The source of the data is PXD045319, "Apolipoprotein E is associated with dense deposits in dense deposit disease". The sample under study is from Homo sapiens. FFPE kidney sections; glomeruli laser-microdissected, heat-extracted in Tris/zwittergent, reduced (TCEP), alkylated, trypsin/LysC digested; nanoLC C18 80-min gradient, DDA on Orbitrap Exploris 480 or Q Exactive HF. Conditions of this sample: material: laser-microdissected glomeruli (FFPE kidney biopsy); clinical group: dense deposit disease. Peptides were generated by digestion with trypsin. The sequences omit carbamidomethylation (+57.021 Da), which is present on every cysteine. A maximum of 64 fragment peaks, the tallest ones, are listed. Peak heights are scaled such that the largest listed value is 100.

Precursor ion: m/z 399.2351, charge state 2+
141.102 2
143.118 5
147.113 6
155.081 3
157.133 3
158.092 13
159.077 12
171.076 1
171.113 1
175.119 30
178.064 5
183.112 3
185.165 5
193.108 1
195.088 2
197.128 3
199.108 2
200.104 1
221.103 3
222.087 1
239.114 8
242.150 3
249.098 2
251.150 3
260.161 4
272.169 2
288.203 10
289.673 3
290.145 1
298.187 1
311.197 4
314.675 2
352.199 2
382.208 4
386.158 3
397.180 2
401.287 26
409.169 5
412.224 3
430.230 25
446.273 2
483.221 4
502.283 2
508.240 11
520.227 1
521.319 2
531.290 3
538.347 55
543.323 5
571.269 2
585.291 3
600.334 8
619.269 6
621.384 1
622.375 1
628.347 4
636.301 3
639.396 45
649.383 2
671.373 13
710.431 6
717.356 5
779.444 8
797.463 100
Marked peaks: 175.119 y(1) +R, 288.203 y(2) +L, 401.287 y(3) +L, 538.347 y(4) +H, 639.396 y(5) +T, 710.431 y(6) +A, 159.077 b(2) +SA, 397.180 b(4) +TH, 158.092 y(1)-NH3, 521.319 y(4)-NH3, 621.384 y(5)-H2O, 311.197 y(5)-H2O++, 797.463 precursor, 221.103 internal TH-H2O, 239.114 internal TH, 251.150 internal HL, 352.199 internal THL
Best hit: SATHLLR [99%]
Mods: none; Formula: C34H60N12O10; Mass error: +0.1 ppm; Share of listed intensity explained: 64%; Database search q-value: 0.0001; Precursor neutral mass: 796.456 Da